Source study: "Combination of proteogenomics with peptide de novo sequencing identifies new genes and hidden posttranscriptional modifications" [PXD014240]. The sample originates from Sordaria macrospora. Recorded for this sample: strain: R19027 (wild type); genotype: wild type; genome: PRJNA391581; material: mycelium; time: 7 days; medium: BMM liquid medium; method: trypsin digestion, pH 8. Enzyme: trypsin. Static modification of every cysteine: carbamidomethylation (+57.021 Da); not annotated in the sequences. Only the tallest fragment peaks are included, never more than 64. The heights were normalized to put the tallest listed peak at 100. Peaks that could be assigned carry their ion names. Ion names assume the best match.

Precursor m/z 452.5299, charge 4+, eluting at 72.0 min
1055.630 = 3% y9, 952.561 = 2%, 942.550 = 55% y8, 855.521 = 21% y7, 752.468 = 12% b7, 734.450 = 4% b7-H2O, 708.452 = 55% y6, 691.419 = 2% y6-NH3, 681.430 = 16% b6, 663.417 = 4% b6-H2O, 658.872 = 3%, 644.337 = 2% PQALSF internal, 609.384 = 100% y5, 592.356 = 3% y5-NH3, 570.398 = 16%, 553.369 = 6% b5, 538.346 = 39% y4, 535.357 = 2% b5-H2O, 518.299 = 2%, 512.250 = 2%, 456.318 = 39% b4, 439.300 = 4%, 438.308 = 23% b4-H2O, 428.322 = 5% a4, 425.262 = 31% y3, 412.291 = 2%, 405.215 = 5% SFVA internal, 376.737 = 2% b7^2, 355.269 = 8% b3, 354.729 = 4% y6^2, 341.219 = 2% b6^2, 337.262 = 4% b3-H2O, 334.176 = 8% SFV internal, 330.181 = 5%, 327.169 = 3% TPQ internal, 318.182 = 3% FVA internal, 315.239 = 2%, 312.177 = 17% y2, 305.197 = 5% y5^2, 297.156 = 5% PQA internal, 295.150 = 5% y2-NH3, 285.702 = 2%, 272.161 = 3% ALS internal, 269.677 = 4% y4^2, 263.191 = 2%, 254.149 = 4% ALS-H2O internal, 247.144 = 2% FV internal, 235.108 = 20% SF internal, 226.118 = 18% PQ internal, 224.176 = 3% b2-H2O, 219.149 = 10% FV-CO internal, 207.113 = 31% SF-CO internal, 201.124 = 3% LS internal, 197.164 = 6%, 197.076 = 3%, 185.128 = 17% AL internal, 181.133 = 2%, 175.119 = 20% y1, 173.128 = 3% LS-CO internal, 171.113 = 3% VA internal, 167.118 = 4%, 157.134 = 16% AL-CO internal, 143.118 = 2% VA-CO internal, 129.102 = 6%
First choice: KILTPQALSFVALLHR [99%]
Error: +1.4 ppm; Matched intensity: 91%; Backbone bonds with an ion: 13 of 15; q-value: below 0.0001; Source protein: Malate synthase (SMACR_05223, A0A8S8ZTF3); Position in protein: 23-38; Neutral mass: 1806.090 Da; Residues the ladder does not order: K1-L3